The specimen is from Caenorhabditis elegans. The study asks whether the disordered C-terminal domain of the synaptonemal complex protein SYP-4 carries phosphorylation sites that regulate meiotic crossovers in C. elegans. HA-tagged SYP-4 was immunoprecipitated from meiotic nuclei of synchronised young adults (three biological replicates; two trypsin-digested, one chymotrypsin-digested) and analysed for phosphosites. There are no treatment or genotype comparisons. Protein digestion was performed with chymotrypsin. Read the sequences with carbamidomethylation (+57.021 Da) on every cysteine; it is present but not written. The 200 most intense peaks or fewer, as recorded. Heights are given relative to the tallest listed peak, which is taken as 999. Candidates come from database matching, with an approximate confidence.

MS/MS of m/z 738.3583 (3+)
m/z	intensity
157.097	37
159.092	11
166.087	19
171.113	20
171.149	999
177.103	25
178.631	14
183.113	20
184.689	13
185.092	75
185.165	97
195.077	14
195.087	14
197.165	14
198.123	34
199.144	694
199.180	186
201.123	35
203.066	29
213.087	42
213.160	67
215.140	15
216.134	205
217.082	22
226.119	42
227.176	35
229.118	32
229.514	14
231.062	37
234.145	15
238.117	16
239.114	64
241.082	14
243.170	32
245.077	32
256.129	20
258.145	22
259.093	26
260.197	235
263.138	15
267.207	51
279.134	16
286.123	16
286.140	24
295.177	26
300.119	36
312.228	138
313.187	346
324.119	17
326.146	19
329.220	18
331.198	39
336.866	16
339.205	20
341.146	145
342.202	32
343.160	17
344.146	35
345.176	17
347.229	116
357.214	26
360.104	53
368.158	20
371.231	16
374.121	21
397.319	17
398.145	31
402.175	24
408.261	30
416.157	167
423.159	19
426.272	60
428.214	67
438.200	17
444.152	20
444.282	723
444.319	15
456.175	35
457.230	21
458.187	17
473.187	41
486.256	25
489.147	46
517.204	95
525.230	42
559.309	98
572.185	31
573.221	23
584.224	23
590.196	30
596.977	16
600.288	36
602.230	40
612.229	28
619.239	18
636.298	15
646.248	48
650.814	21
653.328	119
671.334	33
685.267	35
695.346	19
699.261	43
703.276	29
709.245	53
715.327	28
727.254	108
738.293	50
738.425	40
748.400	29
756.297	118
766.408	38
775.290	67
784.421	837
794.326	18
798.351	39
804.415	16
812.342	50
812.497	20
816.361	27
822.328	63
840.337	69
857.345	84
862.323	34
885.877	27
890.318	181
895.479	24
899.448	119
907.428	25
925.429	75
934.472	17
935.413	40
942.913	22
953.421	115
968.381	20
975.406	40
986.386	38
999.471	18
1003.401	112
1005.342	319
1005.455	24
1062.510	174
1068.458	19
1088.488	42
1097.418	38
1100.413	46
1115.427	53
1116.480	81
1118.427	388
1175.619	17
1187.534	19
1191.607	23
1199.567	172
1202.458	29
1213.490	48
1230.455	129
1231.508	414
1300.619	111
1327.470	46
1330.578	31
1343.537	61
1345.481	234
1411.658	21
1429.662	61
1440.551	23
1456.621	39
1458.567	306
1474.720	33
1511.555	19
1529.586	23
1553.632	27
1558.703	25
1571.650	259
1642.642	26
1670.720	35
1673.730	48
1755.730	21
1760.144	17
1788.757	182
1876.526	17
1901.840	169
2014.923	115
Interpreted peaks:
260.197 → y2+
347.229 → y3+
444.282 → y4+
559.309 → y5+
899.448 → y8+
1062.510 → y9+
1199.567 → y10+
600.288 → y10++
1300.619 → y11+
650.814 → y11++
1558.703 → y13+
1673.730 → y14+
1788.757 → y15+
1901.840 → y16+
2014.923 → y17+
199.144 → b2+
312.228 → b3+
715.327 → b12++
243.170 → y2-NH3+
329.220 → y3-H2O+
426.272 → y4-H2O+
885.877 → y15-H2O++
942.913 → y16-NH3++
171.149 → a2+
157.097 → int PS-CO
185.092 → int PS
185.165 → int VI-CO
198.123 → int PQ-CO
199.180 → int IL-CO
201.123 → int LD-CO
203.066 → int DD-CO
213.087 → int DP
213.160 → int VI
216.134 → int SK
217.082 → int DE-CO
226.119 → int PQ
227.176 → int IL
229.118 → int LD
231.062 → int DD
239.114 → int TH
241.082 → int EE-H2O
245.077 → int DE
259.093 → int EE
295.177 → int PSK-H2O
300.119 → int DPS
313.187 → int PSK
341.146 → int DPQ
342.202 → int ILD
344.146 → int LDD
360.104 → int DDE
368.158 → int ETH
374.121 → int DEE
402.175 → int THY
416.157 → int HYD
428.214 → int DPSK
438.200 → int PQDP
456.175 → int DPQD
457.230 → int ILDD
473.187 → int LDDE
489.147 → int DDEE
517.204 → int THYD
525.230 → int PQDPS
653.328 → int PQDPSK
Best candidate: VVILDDEETHYDPQDPSKL - 0.99
Elemental formula: C97H149N23O36
Calculated mass: 2212.0536 Da
Error: -0.2 ppm
Explained intensity: 51%
Order not fixed by the main ion series: P13-Q14, K18-L19